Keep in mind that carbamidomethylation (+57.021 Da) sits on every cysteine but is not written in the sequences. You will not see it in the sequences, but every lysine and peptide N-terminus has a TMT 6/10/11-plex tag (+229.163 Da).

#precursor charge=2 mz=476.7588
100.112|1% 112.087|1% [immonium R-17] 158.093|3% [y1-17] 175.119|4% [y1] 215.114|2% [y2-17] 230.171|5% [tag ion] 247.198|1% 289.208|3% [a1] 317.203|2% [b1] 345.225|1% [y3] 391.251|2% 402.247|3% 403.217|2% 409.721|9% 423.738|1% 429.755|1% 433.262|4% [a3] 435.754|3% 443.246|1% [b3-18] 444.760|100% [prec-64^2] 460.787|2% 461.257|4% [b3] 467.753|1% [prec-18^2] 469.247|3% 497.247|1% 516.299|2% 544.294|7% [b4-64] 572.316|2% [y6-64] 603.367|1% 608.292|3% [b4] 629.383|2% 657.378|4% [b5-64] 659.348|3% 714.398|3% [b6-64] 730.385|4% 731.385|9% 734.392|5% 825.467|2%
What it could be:
1. SGSM(ox)LGR	0.90
Calculated mass: 951.5011 Da
Precursor error: +2.1 ppm
Matched intensity: 72%
Backbone bonds with an ion: 4 of 6
Neutral mass: 951.503 Da
Order taken from the database: G2-S3, L5-G6

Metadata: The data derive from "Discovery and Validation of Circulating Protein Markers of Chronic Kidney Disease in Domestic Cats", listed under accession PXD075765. The specimen is from Felis catus. Protein cleavage by trypsin. The mass spectrometer was Orbitrap Fusion Lumos.